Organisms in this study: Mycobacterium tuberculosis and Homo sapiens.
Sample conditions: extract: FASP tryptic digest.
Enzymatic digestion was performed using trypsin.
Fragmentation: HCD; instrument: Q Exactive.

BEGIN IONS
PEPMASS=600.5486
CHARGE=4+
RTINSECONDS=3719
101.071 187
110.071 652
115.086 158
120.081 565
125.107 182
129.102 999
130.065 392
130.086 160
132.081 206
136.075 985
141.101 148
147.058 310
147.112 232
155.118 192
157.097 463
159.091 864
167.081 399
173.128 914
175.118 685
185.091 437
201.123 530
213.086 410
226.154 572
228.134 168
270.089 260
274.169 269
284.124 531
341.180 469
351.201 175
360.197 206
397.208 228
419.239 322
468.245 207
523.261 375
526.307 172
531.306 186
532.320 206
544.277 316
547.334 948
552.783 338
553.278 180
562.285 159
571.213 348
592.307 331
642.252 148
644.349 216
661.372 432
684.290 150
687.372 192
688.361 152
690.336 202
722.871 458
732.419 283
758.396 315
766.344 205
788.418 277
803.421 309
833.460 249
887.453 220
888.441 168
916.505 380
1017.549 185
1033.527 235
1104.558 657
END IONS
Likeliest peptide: LSPSCPDALAPKDPC(pam)TANPFRK (confidence 40%)
Fragment matches: imm F (120.081); y1-18 (129.102); y1-17 (130.086); y1 (147.112); a2 (173.128); b2 (201.123); y4^2 (274.169); int. PDA (284.124); int. PKD (341.180); int. PDAL (397.208); int. PDALA (468.245); y4 (547.334); y9^2 (552.783); int. PSCPDA (571.213); y5-17 (644.349); y5 (661.372); y12^2 (722.871); y6 (732.419); y7 (833.460); y9 (1104.558)